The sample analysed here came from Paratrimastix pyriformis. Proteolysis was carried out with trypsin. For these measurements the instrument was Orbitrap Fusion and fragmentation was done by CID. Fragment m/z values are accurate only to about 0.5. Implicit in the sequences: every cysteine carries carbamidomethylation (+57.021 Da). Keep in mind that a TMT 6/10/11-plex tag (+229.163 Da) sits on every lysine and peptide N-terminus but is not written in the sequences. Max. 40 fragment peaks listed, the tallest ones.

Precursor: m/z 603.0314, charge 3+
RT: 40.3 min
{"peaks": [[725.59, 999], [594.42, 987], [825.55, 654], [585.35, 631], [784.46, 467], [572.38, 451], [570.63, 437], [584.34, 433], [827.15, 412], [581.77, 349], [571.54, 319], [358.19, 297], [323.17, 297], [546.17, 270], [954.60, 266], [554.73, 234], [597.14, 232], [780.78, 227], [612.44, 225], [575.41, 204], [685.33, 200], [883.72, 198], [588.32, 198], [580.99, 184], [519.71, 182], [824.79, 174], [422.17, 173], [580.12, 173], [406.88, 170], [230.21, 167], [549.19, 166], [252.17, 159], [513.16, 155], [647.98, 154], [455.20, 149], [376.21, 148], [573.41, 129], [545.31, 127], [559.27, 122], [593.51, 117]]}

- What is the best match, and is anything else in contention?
  * QPKPQADAHK, probability 99%

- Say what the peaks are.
  358.19 b1; 376.21 y1; 406.88 b3++; 455.20 b2; 513.16 y2; 519.71 b5++; 554.73 b6++; 584.34 y3; 597.14 precursor-H2O+++; 612.44 b7++; 647.98 b8++; 725.59 y9++; 784.46 a3

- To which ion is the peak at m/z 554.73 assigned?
  m/z 554.73 corresponds to b6++, i.e. the first 6 residues (QPKPQA), charge 2+.

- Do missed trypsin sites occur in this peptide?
  Missed sites: 0.

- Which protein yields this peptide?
  EGF-like domain-containing protein (PAPYR_5007, A0ABQ8UNW8), residues 673 to 682.

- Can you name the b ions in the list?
  b1, b2, b3, b5, b6, b7 and b8.